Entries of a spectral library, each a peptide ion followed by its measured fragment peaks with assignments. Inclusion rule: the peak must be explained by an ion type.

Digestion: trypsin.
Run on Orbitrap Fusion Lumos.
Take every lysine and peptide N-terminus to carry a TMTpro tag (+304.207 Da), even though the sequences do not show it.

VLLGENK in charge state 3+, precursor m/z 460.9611
187.071;0.09 [internal-GE]
283.184;0.04 [y2²⁺]
305.214;0.21 [cleaved tag]
367.211;0.02 [y4-H2O²⁺]
376.288;0.16 [a1]
404.283;0.71 [b1]
451.320;0.32 [y1]
489.372;0.04 [a2]
517.367;1.00 [b2]
548.335;0.09 [y2-NH3]
565.362;0.31 [y2]
602.457;0.02 [a3]
630.450;0.17 [b3]
687.472;0.23 [b4]
694.406;0.02 [y3]
733.418;0.02 [y4-H2O]
734.402;0.04 [y4-NH3]
751.425;0.11 [y4]
816.515;0.04 [b5]
Reliability: 99%

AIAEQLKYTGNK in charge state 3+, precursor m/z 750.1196
305.213;0.59 [cleaved tag]
348.256;0.21 [a1]
376.251;1.00 [b1]
451.319;0.82 [y1]
489.335;0.70 [b2]
560.372;0.50 [b3]
565.361;0.20 [y2]
622.384;0.69 [y3]
659.901;0.25 [y6²⁺]
681.930;0.67 [b7²⁺]
689.415;0.43 [b4]
723.429;0.68 [y4]
744.447;0.42 [p-NH3³⁺]
763.462;0.47 [b8²⁺]
780.473;0.24 [y8²⁺]
817.471;0.67 [b5]
842.500;0.15 [b10²⁺]
880.510;0.33 [y10²⁺]
886.493;0.71 [y5]
899.515;0.21 [b11²⁺]
930.554;0.43 [b6]
937.056;0.30 [y11²⁺]
1318.790;0.16 [y6]
Reliability: 99%

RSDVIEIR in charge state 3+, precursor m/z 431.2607
175.119;0.43 [y1]
231.161;0.08 [b1²⁺]
271.176;0.16 [y2-NH3]
288.203;1.00 [y2]
305.214;0.16 [cleaved tag]
332.191;0.83 [b3²⁺]
381.726;0.18 [b4²⁺]
417.246;0.23 [y3]
438.267;0.26 [b5²⁺]
502.788;0.75 [b6²⁺]
530.329;0.31 [y4]
629.398;0.46 [y5]
646.348;0.25 [b3-NH3]
744.424;0.12 [y6]
745.412;0.07 [b4-NH3]
831.457;0.26 [y7]
1004.573;0.04 [b6]
Reliability: 99%